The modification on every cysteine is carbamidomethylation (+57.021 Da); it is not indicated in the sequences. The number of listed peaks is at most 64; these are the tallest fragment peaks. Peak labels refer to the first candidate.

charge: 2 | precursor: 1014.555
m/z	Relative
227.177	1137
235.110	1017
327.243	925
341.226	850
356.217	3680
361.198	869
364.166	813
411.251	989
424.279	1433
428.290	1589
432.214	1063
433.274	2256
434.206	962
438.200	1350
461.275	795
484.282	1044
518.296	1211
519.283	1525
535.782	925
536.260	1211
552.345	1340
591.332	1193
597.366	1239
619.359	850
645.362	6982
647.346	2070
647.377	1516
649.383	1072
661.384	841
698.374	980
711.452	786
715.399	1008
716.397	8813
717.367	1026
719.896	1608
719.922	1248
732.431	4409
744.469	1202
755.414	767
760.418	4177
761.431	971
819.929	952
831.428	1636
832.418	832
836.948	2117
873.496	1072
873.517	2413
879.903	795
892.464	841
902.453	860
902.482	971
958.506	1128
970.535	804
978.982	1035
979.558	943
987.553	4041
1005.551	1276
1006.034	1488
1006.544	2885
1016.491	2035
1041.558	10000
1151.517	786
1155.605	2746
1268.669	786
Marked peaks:
* 227.18 = b2
* 235.11 = int(YA)
* 356.22 = b3
* 411.25 = y3
* 519.28 = b4
* 645.36 = y5
* 647.35 = b6
* 716.40 = y6
* 719.90 = y13^2
* 732.43 = a7
* 755.41 = y14^2
* 760.42 = b7
* 831.43 = y7
* 836.95 = y15^2
* 873.52 = b8
* 892.46 = y16-18^2
* 970.54 = b9-17
* 987.55 = b9
* 1005.55 = precursor-18^2
* 1006.03 = precursor-17^2
* 1006.54 = precursor-17^2 M+1
* 1041.56 = y9
* 1155.61 = y10
* 1268.67 = y11
Candidate peptides:
1) LLEYAGLLNPLDAPHHVR [confident, 99%]
Modifications: none
Molecular formula: C93H146N26O25
Monoisotopic mass: 2027.0952 Da
Intensity explained: 61%
Cleavages seen: 12 of 17
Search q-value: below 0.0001

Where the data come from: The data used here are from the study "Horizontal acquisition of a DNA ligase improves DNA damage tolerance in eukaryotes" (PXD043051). Sample source (organism): Adineta vaga. Sample conditions: material: whole animal soluble protein extract. Peptides were produced with trypsin as the protease. Spectrometer: timsTOF Pro.